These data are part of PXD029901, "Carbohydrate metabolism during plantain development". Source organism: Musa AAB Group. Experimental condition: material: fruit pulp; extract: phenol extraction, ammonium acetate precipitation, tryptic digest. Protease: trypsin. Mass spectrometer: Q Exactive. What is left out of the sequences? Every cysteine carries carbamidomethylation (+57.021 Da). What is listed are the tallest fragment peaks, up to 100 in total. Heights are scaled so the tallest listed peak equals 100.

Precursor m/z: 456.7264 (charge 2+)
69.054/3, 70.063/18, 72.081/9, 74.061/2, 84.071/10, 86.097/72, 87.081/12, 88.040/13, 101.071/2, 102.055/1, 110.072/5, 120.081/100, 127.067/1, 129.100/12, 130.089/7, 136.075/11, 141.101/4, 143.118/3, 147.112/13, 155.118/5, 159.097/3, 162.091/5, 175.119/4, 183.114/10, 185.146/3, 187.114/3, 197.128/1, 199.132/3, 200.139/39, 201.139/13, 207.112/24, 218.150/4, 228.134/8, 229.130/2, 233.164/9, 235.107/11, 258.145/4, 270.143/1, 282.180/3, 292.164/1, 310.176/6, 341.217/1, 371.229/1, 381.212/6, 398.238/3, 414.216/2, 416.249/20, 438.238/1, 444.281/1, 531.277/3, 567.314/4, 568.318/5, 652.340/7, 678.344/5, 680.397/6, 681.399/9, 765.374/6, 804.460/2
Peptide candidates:
#1 FSFDPTAK, firm
Elemental formula: C43H61N9O13
Theoretical neutral mass: 911.4389 Da
Error: -0.7 ppm
Bond coverage: 6 of 7
Fragment annotation:
147.112  y1+
218.150  y2+
416.249  y4+
531.277  y5+
678.344  y6+
765.374  y7+
235.107  b2+
129.100  y1-H2O+
200.139  y2-H2O+
398.238  y4-H2O+
207.112  a2+
270.143  PTA internal
70.063  imm P
74.061  imm T
88.040  imm D
120.081  imm F